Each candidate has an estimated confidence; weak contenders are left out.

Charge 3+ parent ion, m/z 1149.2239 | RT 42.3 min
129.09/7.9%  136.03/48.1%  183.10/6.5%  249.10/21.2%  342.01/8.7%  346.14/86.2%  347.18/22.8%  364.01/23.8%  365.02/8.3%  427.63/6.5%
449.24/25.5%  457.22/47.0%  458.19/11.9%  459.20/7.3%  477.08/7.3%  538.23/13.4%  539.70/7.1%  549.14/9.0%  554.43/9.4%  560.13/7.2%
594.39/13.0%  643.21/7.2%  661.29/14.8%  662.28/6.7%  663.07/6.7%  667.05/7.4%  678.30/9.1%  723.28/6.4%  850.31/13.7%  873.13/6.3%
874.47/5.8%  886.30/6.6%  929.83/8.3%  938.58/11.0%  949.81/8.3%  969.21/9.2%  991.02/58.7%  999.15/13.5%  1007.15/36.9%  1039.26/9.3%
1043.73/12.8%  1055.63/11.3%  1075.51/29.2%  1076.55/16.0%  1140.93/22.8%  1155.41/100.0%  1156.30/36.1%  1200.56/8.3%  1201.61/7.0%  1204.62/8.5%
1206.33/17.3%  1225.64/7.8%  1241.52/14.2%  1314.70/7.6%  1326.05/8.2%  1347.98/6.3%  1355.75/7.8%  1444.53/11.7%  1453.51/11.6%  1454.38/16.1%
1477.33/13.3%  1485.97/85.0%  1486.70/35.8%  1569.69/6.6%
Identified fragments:
457.22	y4
594.39	y5
850.31	y7
1075.51	y9
538.23	y9++
1007.15	y17++
1155.41	y20++
1241.52	y22++
364.01	b3
477.08	b4
183.10	b2-H2O
346.14	b3-H2O
1225.64	b22-H2O++
449.24	a4
661.29	a6
1486.70	b26-H2O++ or b26-NH3++
136.03	immonium Y
365.02	b3 isotope
458.19	y4 isotope
1076.55	y9 isotope
First choice: VTYIPDEM[Oxidation]ATPQAPSQQLQQQPQQQHPQGR
Est. probability: 0.90
Competing matches: -
Modifications: oxidation on M8 | Formula: C146H229N45O50S | Monoisotopic mass: 3444.6481 Da | Error: +0.5 ppm | Cleavages seen: 9 of 29 | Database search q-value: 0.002 | Neutral mass: 3444.650 Da

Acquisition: The analysed material came from Xenopus laevis. Streptavidin beads carrying biotinylated H3.3 tail peptides incubated with interphase or mitotic egg extracts, washed, on-bead trypsin/LysC digestion, C18 StageTip desalting; RSLCnano nanoLC coupled to an Orbitrap Fusion Tribrid; Sequest HF search (Proteome Discoverer). Recorded for this sample: material: egg extract; extract: biotinylated H3.3 N-terminal tail peptide pull-down, streptavidin beads. The digest was prepared with trypsin. How were the ions fragmented? By HCD. MS2 resolution: low (0.5 m/z tolerance).